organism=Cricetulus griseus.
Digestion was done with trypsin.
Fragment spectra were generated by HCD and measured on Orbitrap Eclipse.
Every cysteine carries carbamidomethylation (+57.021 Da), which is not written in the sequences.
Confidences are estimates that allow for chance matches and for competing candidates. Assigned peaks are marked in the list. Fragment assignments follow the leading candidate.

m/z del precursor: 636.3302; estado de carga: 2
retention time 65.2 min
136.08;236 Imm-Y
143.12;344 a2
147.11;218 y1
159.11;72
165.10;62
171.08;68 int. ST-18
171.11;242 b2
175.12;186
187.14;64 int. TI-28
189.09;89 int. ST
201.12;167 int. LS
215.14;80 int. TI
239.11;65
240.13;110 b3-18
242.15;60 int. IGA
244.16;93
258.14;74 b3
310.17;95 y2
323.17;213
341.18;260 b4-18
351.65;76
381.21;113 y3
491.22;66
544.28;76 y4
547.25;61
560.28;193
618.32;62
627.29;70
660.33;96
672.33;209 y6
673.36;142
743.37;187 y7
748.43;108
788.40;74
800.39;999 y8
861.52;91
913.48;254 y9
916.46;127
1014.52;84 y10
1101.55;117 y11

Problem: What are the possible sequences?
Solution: GLSTIGAGAYAYK
Posterior probability: 99%

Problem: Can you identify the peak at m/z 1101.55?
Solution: What appears at m/z 1101.55 is y11, namely the last 11 residues (STIGAGAYAYK), charge 1+.

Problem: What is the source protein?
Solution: Apoptosis-inducing factor 1, mitochondrial (H671_xg19977, A0A061HZ30), residues 94 to 106; it is shared, with other genes numbering 1.

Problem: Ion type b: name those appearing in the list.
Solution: b2 and b3.

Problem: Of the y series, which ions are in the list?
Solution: y1, y2, y3, y4, y6, y7, y8, y9, y10 and y11.